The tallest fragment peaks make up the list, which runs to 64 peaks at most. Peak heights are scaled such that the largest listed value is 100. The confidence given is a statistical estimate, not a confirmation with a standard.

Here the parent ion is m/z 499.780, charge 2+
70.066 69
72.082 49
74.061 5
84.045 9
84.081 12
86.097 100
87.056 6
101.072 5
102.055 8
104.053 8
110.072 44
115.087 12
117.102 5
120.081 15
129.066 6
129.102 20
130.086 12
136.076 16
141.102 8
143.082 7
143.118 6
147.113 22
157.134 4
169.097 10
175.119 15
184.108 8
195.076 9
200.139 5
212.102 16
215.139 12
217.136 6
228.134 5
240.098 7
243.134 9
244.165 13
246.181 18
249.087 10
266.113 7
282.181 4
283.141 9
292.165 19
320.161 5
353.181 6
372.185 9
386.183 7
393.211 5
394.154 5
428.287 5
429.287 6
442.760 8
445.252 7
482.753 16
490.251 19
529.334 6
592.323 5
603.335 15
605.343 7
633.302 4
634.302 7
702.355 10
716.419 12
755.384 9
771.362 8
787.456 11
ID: NPALLDEVK [0.99]
Modified residues: none
Monoisotopic mass: 997.5444 Da
Explained intensity: 56%
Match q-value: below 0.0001
Source protein: Type I phosphodiesterase/nucleotide pyrophosphatase family protein (MXAN_4303, Q1D4E5)
Residues: 294-302
Residues the ladder does not order: D6-E7
Labelled peaks:
70.066 69 immonium P
72.082 49 immonium V
74.061 5 n/a
84.045 9 immonium E-18
84.081 12 immonium K-17
86.097 100 immonium L/I
87.056 6 a1
101.072 5 n/a
102.055 8 immonium E
104.053 8 n/a
110.072 44 n/a
115.087 12 n/a
117.102 5 n/a
120.081 15 n/a
129.066 6 n/a
129.102 20 y1-18
130.086 12 y1-17
136.076 16 n/a
141.102 8 PA-28 internal
143.082 7 n/a
143.118 6 n/a
147.113 22 y1
157.134 4 n/a
169.097 10 PA internal
175.119 15 n/a
184.108 8 a2
195.076 9 b2-17
200.139 5 n/a
212.102 16 b2
215.139 12 n/a
217.136 6 n/a
228.134 5 n/a
240.098 7 n/a
243.134 9 n/a
244.165 13 n/a
246.181 18 y2
249.087 10 n/a
266.113 7 b3-17
282.181 4 PAL internal
283.141 9 b3
292.165 19 n/a
320.161 5 n/a
353.181 6 n/a
372.185 9 n/a
386.183 7 n/a
393.211 5 n/a
394.154 5 n/a
428.287 5 n/a
429.287 6 n/a
442.760 8 y8(2+)
445.252 7 n/a
482.753 16 n/a
490.251 19 y4
529.334 6 n/a
592.323 5 n/a
603.335 15 y5
605.343 7 n/a
633.302 4 n/a
634.302 7 n/a
702.355 10 n/a
716.419 12 y6
755.384 9 n/a
771.362 8 n/a
787.456 11 y7

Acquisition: The sample analysed here came from Myxococcus xanthus DK 1622. Experimental condition: strain: DK1622 derivative. The protease used was trypsin. Mass spectrometer used: Q Exactive.